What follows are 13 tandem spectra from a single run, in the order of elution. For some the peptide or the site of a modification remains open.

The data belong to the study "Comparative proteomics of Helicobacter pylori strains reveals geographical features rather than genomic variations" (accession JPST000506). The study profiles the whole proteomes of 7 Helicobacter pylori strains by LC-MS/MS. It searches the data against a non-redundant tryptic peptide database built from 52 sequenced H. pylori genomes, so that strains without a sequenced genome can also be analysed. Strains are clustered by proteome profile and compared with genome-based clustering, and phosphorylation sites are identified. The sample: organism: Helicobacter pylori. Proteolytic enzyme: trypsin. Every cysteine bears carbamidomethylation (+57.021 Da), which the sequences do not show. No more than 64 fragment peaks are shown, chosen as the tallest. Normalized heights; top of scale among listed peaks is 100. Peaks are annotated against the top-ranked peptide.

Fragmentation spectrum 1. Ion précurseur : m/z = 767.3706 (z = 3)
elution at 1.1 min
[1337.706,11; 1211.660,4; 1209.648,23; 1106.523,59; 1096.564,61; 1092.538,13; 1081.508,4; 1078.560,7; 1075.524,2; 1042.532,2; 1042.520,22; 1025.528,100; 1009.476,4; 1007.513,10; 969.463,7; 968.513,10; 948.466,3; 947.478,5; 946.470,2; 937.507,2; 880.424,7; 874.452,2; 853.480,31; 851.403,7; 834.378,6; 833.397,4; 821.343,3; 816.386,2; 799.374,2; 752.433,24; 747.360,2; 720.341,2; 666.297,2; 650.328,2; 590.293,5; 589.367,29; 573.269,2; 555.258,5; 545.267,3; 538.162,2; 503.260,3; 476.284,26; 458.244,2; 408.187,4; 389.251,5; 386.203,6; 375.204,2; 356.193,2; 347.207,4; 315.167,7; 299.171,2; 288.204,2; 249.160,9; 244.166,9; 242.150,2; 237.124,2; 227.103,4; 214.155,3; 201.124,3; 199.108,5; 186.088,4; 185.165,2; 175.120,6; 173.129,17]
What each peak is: 185.165 = a2; 244.166 = y2; 375.204 = y3; 666.297 = y6; 821.343 = b7; 880.424 = y8; 1009.476 = y9; 1042.520 = y10-CH4SO; 1081.508 = b9; 1106.523 = y10
Match: VLCDFDAFLLPETLM(+15.99)SGMPK, probability 80% or VLCDFDAFLLPETLMSGM(+15.99)PK, probability 10%
The fragments leave the site open.
Neutral mass: 2299.090 Da

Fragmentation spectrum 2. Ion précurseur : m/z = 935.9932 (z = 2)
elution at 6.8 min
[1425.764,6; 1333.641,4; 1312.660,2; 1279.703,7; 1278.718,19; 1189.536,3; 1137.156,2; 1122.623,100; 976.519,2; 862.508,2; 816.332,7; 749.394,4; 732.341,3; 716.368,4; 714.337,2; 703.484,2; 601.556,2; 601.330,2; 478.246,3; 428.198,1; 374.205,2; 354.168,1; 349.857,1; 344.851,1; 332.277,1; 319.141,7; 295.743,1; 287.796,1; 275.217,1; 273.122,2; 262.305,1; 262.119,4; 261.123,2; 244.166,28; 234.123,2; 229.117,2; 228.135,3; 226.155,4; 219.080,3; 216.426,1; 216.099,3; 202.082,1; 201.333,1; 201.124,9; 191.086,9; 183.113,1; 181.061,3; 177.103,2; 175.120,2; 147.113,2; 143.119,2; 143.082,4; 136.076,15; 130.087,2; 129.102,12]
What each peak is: 129.102 = y1-H2O; 130.087 = y1-NH3; 136.076 = Imm-Y; 147.113 = y1; 191.086 = a2; 219.080 = b2; 228.135 = internal LN; 234.123 = internal NF-CO; 261.123 = internal PY; 262.119 = internal NF; 319.141 = internal NFG; 428.198 = b4-H2O; 716.368 = internal PYLQVD; 732.341 = b7-NH3; 862.508 = y7; 1122.623 = y9; 1278.718 = y11
Match: SMLNFGVPYLQVDFLK, probability 90%
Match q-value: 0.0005 | Neutral mass: 1869.972 Da

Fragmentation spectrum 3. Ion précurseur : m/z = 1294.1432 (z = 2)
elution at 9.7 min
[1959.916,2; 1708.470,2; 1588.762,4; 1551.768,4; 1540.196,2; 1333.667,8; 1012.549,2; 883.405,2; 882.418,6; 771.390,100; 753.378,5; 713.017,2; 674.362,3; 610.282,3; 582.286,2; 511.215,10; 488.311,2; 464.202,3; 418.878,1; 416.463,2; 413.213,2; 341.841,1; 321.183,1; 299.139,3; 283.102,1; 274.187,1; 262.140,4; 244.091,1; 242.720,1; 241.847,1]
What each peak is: 244.091 = internal QD; 262.140 = y2; 464.202 = y4; 753.378 = y7-H2O; 771.390 = y7; 882.418 = y8-NH3; 1012.549 = y9
Match: INTQQIQDFMENIIQPPISDDK, probability 60%
Neutral mass: 2586.272 Da

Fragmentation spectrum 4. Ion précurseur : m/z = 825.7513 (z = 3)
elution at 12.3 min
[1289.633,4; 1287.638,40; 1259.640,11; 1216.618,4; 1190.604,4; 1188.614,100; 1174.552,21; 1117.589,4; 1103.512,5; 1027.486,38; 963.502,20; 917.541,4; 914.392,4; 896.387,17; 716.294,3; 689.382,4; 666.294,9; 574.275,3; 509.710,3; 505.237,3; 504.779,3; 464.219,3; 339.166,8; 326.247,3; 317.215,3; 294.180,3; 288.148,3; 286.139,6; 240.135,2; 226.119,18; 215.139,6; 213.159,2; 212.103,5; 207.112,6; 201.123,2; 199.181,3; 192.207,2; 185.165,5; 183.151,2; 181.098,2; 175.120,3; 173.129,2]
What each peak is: 215.139 = internal TL; 226.119 = internal PQ; 464.219 = y4; 505.237 = b9-H2O^2; 666.294 = y6; 716.294 = b6; 896.387 = b8-H2O; 914.392 = b8; 963.502 = y9; 1027.486 = b9; 1174.552 = b10; 1188.614 = y11; 1259.640 = a11; 1287.638 = b11
Match: RDNDNTPTLFLPQIALMAMGEK, probability 90%
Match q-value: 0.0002 | Neutral mass: 2474.232 Da

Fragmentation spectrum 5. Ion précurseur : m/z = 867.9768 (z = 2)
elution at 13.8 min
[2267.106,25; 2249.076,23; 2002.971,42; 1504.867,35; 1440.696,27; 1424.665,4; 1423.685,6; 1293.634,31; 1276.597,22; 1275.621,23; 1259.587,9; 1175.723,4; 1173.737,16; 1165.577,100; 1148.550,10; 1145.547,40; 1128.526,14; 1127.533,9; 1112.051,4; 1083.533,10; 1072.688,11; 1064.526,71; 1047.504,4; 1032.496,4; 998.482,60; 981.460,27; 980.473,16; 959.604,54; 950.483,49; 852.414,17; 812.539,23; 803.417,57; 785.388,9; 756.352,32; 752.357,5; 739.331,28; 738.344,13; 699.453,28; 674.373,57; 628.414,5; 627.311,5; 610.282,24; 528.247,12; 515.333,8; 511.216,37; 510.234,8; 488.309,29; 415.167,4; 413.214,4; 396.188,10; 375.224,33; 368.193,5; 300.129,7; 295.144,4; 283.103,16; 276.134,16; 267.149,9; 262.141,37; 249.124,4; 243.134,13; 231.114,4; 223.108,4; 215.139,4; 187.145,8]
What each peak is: 515.333 = y4; 628.414 = y5; 699.453 = y6; 812.539 = y7; 959.604 = y8; 1072.688 = y9; 1173.737 = y10; 1504.867 = y13
Match: ETPSM(+15.99)TLFIALNLIR, probability 90%
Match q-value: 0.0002 | Neutral mass: 1733.939 Da

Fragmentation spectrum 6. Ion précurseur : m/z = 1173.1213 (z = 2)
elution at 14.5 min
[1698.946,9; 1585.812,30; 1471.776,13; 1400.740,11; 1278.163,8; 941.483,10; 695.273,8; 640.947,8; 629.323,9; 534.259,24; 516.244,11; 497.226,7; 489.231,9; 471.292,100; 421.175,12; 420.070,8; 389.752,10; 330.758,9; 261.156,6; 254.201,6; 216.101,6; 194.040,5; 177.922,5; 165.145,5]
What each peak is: 261.156 = y2; 421.175 = b4; 471.292 = y4; 516.244 = b5-H2O; 534.259 = b5; 629.323 = b6-H2O; 1400.740 = y13; 1471.776 = y14; 1585.812 = y15
Match: SAFDLIINATSASLNNELPLNK, probability 90%
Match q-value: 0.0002 | Neutral mass: 2344.228 Da

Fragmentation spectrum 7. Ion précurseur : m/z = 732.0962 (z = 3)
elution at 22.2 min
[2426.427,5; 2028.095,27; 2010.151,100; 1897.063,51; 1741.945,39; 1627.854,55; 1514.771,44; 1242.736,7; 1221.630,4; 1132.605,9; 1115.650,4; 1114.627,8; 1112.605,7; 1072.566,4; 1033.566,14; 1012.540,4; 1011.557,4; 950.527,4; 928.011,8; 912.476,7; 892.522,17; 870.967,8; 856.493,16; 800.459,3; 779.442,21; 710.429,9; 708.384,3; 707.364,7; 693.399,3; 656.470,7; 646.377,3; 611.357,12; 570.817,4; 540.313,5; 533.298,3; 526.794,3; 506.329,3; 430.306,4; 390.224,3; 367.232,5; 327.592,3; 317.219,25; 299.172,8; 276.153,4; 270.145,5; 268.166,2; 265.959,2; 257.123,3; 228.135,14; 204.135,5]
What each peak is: 204.135 = y2; 299.172 = internal LNA; 317.219 = y3; 430.306 = y4; 656.470 = y6; 856.493 = y15^2; 1114.627 = y10; 1242.736 = y11; 1897.063 = y17; 2010.151 = y18
Match: AILNALENLKDDEVLLILGK, probability 90%
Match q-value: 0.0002 | Neutral mass: 2193.267 Da
Likely co-fragmented peptide: IALQNAVSVSSLLLTTEATVHEIKEEK (4+, m/z 731.66): 276.153 = y2; 540.313 = b5; 646.377 = y5; 912.476 = y7; 1514.771 = y13; 1627.854 = y14; 2028.095 = y18

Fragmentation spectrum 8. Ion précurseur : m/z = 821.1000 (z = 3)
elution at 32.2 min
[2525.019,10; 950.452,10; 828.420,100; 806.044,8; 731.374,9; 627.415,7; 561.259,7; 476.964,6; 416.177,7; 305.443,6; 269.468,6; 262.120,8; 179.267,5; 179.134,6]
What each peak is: 262.120 = b2; 416.177 = y3-NH3; 561.259 = y5; 731.374 = y7; 828.420 = y8
Match: FNLPILMLIDTAGAYPGIGAEER, probability 60%
Neutral mass: 2460.278 Da

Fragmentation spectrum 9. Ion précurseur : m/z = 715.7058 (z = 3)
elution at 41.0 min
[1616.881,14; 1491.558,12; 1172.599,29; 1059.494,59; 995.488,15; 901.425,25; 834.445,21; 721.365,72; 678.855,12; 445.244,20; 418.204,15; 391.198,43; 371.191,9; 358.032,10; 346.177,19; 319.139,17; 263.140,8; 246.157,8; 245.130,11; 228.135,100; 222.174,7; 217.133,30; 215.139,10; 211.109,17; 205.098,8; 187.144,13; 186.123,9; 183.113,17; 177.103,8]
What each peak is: 211.109 = b2-NH3; 228.135 = b2; 246.157 = y2; 263.140 = internal YV; 371.191 = internal EAVA; 391.198 = b3; 678.855 = y12^2; 901.425 = y7; 995.488 = y9-CH4SO; 1059.494 = y9
Match: LNYVEAVALISAHIM(+15.99)EEAR, probability 90%
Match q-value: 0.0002 | Neutral mass: 2144.096 Da

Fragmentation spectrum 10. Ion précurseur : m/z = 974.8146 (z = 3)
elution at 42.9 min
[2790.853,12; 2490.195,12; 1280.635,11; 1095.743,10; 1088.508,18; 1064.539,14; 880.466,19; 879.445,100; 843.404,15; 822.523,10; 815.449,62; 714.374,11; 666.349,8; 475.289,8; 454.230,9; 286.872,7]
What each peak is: 714.374 = b7; 815.449 = y7-CH4SO; 843.404 = b8; 879.445 = y7
Match: GVETDLVEIPANWYLDDLPPM(+15.99)MFIK, probability 30% or GVETDLVEIPANWYLDDLPPMM(+15.99)FIK, probability 30%
The fragments leave the site open.
Neutral mass: 2921.422 Da

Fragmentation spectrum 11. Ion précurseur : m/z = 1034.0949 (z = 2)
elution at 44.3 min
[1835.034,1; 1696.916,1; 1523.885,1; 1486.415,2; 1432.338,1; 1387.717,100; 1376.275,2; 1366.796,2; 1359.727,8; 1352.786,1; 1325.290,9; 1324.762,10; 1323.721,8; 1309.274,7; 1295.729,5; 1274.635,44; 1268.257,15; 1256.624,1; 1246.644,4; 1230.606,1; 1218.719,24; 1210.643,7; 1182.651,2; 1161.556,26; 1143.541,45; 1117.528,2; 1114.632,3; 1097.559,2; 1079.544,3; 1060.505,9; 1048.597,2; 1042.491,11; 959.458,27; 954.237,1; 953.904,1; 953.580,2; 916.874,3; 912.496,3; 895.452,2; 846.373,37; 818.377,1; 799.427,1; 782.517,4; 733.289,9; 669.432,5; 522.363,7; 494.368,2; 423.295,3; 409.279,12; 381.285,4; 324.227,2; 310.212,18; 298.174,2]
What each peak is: 1182.651 = b11; 1295.729 = b12; 1366.796 = y13-NH3; 1835.034 = y17-NH3
Match: SQQNILGIINTIGLDNILK, probability 60%
Neutral mass: 2066.175 Da

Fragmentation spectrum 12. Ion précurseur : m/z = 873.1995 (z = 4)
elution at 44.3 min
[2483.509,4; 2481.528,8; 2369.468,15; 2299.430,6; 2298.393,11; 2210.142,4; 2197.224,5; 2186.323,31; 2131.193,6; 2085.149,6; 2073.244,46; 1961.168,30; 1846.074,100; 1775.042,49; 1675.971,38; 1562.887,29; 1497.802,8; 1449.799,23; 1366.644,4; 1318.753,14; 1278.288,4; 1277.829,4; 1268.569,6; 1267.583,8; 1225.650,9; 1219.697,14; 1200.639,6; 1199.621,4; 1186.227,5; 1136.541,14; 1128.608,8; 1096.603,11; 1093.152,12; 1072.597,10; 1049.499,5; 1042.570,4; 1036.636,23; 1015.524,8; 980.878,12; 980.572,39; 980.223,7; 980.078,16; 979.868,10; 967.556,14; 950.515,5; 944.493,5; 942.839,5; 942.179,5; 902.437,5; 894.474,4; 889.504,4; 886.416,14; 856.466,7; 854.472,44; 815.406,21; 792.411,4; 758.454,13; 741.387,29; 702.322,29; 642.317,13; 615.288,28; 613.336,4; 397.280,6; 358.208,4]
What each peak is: 358.208 = y4; 615.288 = y6; 702.322 = y7; 815.406 = y8; 902.437 = b9; 1015.524 = b10; 1049.499 = y10; 1128.608 = b11; 1136.541 = y11; 1199.621 = b12; 1267.583 = y12; 1366.644 = y13; 1497.802 = b15
Match: ANSPAYQAVLLALNAAAGLWQVMSYAISPCGPGK, probability 90%
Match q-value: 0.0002 | Neutral mass: 3488.769 Da

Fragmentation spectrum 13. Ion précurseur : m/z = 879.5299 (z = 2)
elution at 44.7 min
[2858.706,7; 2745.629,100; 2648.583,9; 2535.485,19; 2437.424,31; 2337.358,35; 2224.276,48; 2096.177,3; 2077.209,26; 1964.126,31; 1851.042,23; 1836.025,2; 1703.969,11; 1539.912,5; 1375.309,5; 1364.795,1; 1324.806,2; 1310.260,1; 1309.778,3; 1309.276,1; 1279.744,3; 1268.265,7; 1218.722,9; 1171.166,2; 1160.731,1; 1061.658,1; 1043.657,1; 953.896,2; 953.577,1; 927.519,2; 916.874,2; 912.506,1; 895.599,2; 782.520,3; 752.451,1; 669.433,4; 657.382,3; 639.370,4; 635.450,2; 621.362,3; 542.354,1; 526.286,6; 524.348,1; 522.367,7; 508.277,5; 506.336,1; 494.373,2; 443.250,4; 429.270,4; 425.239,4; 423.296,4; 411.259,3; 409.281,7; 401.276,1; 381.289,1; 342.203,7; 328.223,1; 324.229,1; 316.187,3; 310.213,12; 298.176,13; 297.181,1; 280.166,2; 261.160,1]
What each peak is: 261.160 = y2; 324.229 = b3; 411.259 = b4; 506.336 = b5-H2O; 524.348 = b5
Match: LLPSLENLLKTFKNK, probability 90%
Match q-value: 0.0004 | Neutral mass: 1757.045 Da